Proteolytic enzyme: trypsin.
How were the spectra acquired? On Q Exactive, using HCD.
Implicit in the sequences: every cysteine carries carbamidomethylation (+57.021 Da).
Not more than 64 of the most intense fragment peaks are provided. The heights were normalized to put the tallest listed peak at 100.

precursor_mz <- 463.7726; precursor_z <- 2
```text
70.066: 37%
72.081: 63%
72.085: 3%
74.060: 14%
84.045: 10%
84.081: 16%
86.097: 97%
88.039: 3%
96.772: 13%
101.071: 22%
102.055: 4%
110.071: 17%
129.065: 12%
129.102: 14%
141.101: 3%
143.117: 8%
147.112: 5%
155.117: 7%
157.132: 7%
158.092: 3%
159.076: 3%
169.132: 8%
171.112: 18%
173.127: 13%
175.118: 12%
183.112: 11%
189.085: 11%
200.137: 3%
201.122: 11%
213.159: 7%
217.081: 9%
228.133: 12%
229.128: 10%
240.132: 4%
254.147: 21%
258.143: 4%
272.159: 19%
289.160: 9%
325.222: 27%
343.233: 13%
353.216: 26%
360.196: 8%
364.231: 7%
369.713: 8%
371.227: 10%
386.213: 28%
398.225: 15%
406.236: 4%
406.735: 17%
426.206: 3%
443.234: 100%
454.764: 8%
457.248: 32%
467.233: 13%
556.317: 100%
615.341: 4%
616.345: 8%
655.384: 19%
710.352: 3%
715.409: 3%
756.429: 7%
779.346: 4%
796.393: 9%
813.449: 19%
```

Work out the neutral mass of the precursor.
Multiplying (m/z − 1.00728) by 2 gives a neutral mass of 925.531 Da.

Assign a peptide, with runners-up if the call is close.
IGTVIGPGGR
Confidence: 0.99

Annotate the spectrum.
175.12  y1+
289.16  y3+
386.21  y4+
443.23  y5+
556.32  y6+
655.38  y7+
756.43  y8+
813.45  y9+
171.11  b2+
272.16  b3+
371.23  b4+
158.09  y1-NH3+
426.21  y5-NH3+
369.71  y8-H2O++
398.23  y9-H2O++
254.15  b3-H2O+
353.22  b4-H2O+
143.12  a2+
343.23  a4+
454.76  precursor-H2O++
159.08  internal GT
173.13  internal TV-CO
183.11  internal TV-H2O
201.12  internal TV
213.16  internal VI
240.13  internal GTV-H2O
258.14  internal GTV
70.07  Imm-P
72.08  Imm-V
74.06  Imm-T
86.10  Imm-L/I

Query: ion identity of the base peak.
It is y6+ at m/z 556.317: the last 6 residues (IGPGGR), charge 1+.

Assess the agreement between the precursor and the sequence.
The computed m/z is 463.7745; the error is therefore -4.2 ppm.